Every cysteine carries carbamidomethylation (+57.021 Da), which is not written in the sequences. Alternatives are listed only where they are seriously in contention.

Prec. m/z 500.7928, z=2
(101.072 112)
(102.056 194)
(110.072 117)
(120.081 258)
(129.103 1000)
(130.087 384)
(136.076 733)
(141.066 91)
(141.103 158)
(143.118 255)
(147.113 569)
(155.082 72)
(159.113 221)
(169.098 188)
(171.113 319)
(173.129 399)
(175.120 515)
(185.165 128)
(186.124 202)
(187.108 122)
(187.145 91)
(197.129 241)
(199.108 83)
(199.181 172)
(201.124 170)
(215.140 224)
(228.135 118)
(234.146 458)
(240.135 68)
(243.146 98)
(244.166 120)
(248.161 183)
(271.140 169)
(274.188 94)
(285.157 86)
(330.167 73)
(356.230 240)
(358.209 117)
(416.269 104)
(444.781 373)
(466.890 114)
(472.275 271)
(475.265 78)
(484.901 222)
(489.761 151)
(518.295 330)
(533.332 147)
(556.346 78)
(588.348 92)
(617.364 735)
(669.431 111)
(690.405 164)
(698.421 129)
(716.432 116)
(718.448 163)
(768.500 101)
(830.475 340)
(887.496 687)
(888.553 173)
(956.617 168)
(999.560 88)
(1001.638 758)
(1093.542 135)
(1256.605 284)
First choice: LGGGVVTIER
Match probability: 0.99
Monoisotopic mass: 999.5713 Da
Precursor mass error: -0.2 ppm
Source protein: Large ribosomal subunit protein eL22 (Rpl22, P67984)
Location: 56-65
Taxon: Mus musculus
Observed mass: 999.571 Da
Peaks accounted for: [(617.364, "y5"), (887.496, "y9"), (175.120, "y1"), (830.475, "y8"), (518.295, "y4"), (171.113, "b2"), (143.118, "a2"), (102.056, "immonium E"), (271.140, "int(GGGV)"), (698.421, "y6-H2O"), (228.135, "b3"), (716.432, "y6"), (285.157, "b4")]

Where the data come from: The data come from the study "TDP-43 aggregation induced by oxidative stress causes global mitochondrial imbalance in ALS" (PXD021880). The origin of the sample is Mus musculus. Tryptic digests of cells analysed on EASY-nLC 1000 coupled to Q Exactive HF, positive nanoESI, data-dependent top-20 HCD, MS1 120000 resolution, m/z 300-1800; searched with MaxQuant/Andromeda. Protein digestion was performed with trypsin. The peptides were measured on Q Exactive HF. Fragments with a clear isotope pattern were recalculated as singly charged ions.